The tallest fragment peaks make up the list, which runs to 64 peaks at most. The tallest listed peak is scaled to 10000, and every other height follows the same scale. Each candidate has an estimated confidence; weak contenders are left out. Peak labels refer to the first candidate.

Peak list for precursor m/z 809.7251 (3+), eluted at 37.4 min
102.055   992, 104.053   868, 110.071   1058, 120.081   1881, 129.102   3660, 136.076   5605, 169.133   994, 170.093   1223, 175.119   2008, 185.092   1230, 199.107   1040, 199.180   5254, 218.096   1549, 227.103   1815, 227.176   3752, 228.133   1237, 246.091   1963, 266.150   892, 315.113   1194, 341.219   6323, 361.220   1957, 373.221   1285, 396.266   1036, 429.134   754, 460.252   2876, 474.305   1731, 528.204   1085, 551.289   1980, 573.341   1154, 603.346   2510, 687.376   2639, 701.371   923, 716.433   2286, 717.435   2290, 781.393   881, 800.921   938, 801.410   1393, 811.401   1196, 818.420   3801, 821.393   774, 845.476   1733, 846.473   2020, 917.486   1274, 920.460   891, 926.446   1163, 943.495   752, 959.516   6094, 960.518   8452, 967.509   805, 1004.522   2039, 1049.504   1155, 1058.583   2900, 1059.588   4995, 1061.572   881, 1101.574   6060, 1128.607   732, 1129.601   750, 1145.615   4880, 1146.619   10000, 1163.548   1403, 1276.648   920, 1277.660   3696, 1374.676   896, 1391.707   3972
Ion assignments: y10 = 1101.574; imm(Y) = 136.076; y7 = 818.420; y4 = 460.252; y6 = 687.376; y9 = 1004.522; y1 = 175.119; y10^2 = 551.289; imm(F) = 120.081; internal VKFV = 474.305; b10 = 1163.548; y3 = 373.221; y8 = 917.486; b9 = 1049.504; y5 = 573.341; b5-H2O = 528.204; imm(E) = 102.055; b8 = 920.460; imm(M) = 104.053; b7 = 821.393
Peptide matches:
- [Delta:H(2)C(2)]-CSETVKFVENYPSVMNISPTR - uncertain

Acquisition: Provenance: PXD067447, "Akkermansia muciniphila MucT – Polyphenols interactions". The biological material was derived from Akkermansia muciniphila ATCC BAA-835. Conditions of this sample: strain: MucT (ATCC BAA-835); material: cells; medium: basal medium; treatment: vehicle control; time: 21 h. The protease here was trypsin. Fragmentation: HCD; instrument: Orbitrap Exploris 480.